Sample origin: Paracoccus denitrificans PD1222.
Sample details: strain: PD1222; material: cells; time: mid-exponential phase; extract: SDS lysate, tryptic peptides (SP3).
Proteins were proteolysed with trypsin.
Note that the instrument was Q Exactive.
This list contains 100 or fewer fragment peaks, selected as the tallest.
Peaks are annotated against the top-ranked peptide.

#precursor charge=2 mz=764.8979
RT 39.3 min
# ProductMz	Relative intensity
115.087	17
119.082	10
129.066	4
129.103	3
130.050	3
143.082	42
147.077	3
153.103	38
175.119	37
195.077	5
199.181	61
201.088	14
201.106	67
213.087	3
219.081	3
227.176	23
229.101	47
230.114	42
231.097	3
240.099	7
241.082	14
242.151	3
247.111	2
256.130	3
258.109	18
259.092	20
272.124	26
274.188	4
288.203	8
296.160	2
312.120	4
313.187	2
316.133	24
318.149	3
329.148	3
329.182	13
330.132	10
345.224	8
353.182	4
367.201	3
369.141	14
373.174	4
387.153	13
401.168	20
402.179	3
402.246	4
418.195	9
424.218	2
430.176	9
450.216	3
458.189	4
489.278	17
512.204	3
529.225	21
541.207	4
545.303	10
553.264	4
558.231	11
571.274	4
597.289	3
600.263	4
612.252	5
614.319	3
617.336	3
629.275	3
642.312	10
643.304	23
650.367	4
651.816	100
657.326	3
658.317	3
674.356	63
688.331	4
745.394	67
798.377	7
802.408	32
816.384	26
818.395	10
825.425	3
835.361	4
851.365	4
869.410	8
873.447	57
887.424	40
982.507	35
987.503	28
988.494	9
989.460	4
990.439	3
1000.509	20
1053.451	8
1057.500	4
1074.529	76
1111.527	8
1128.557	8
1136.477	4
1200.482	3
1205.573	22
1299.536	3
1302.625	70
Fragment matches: 129.066 (int(AG)), 175.119 (y1), 199.181 (a2), 201.106 (int(PM-28)), 219.081 (int(MS)), 227.176 (b2), 229.101 (int(PM)), 288.203 (y2), 316.133 (int(PMS)), 402.246 (y3), 430.176 (int(PMSN)), 489.278 (y4), 558.231 (int(PMSNQ)), 617.336 (y5), 629.275 (int(PMSNQA)), 643.304 (y12-17^2+), 651.816 (y12^2+), 657.326 (y6-17), 674.356 (y6), 745.394 (y7), 873.447 (y8), 987.503 (y9), 1057.500 (y10-17), 1074.529 (y10), 1205.573 (y11), 1302.625 (y12)
What it could be:
* IIPMSNQAGQSNLR (very strong)
Modifications: none; Matched intensity: 53%; Source protein: Citramalate synthase (Pden_4062, A1B9D4); Protein positions: 332-345; Stretches of unproven order: none